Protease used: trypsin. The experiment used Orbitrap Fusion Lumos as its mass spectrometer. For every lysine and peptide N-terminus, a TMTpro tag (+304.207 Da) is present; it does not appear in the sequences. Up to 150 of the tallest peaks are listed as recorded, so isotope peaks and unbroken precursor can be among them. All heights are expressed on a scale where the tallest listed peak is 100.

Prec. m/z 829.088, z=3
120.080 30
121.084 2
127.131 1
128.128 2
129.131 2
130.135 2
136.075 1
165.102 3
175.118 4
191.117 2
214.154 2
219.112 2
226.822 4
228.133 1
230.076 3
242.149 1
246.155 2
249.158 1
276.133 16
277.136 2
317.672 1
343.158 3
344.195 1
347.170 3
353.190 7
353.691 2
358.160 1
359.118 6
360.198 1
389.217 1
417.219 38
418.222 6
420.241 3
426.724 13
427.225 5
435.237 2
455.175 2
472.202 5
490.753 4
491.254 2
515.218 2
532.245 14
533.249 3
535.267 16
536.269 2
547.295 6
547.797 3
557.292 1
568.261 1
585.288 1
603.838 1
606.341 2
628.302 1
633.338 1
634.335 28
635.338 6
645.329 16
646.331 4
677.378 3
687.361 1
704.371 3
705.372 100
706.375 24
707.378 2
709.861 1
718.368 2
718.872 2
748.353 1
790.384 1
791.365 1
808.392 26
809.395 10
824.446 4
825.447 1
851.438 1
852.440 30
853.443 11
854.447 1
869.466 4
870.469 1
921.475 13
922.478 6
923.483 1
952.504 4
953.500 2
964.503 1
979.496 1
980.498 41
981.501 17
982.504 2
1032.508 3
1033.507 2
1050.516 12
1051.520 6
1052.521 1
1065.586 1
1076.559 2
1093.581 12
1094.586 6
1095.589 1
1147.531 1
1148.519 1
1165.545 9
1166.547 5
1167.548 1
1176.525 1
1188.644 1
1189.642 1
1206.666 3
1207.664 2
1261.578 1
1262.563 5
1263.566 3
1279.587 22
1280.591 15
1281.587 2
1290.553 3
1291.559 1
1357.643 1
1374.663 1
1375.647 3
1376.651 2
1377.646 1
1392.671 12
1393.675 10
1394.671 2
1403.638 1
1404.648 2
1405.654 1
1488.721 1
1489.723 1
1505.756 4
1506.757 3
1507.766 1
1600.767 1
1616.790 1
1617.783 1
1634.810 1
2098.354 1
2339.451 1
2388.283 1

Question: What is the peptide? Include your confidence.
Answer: DDVAFQIINDELYLDGNAR
ID confidence: 0.99
Alternative assignments: -

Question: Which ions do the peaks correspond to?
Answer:
  120.080 imm(F)
  121.084 imm(F) isotope
  127.131 reporter
  128.128 reporter
  129.131 reporter
  130.135 reporter
  136.075 imm(Y)
  175.118 y1
  191.117 internal AF-CO
  214.154 internal QI-CO
  219.112 internal AF
  228.133 internal IN
  230.076 internal ND
  242.149 internal QI
  246.155 y2
  276.133 internal FQ
  277.136 internal FQ isotope
  343.158 internal IND
  347.170 internal AFQ
  358.160 internal DEL
  359.118 internal NDE
  360.198 y3
  389.217 internal FQI
  417.219 y4
  418.222 y4 isotope
  420.241 b1
  472.202 internal INDE
  515.218 y5-NH3
  532.245 y5
  533.249 y5 isotope
  535.267 b2
  536.269 b2 isotope
  606.341 a3
  628.302 y6-NH3
  634.335 b3
  635.338 b3 isotope
  645.329 y6
  646.331 y6 isotope
  677.378 a4
  687.361 b4-H2O
  705.372 b4
  706.375 b4 isotope
  707.378 b4 2nd isotope
  790.384 y7-H2O
  791.365 y7-NH3
  808.392 y7
  809.395 y7 isotope
  824.446 a5
  825.447 a5 isotope
  852.440 b5
  853.443 b5 isotope
  854.447 b5 2nd isotope
  921.475 y8
  922.478 y8 isotope
  923.483 y8 2nd isotope
  952.504 a6
  953.500 a6 isotope
  980.498 b6
  981.501 b6 isotope
  982.504 b6 2nd isotope
  1032.508 y9-H2O
  1033.507 y9-H2O isotope
  1050.516 y9
  1051.520 y9 isotope
  1052.521 y9 2nd isotope
  1065.586 a7
  1076.559 b7-NH3
  1093.581 b7
  1094.586 b7 isotope
  1095.589 b7 2nd isotope
  1147.531 y10-H2O
  1148.519 y10-NH3
  1165.545 y10
  1166.547 y10 isotope
  1167.548 y10 2nd isotope
  1188.644 b8-H2O
  1189.642 b8-NH3
  1206.666 b8
  1207.664 b8 isotope
  1261.578 y11-H2O
  1262.563 y11-NH3
  1263.566 y11-NH3 isotope
  1279.587 y11
  1280.591 y11 isotope
  1281.587 y11 2nd isotope
  1374.663 y12-H2O
  1375.647 y12-NH3
  1376.651 y12-NH3 isotope
  1377.646 y12-NH3 2nd isotope
  1392.671 y12
  1393.675 y12 isotope
  1394.671 y12 2nd isotope
  1488.721 y13-NH3
  1489.723 y13-NH3 isotope
  1505.756 y13
  1506.757 y13 isotope
  1507.766 y13 2nd isotope
  1616.790 y14-NH3
  1617.783 y14-NH3 isotope

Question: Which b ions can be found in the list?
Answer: b1, b2, b3, b4, b5, b6, b7 and b8.

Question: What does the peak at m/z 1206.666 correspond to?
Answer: m/z 1206.666 corresponds to b8, i.e. the first 8 residues (DDVAFQII), charge 1+.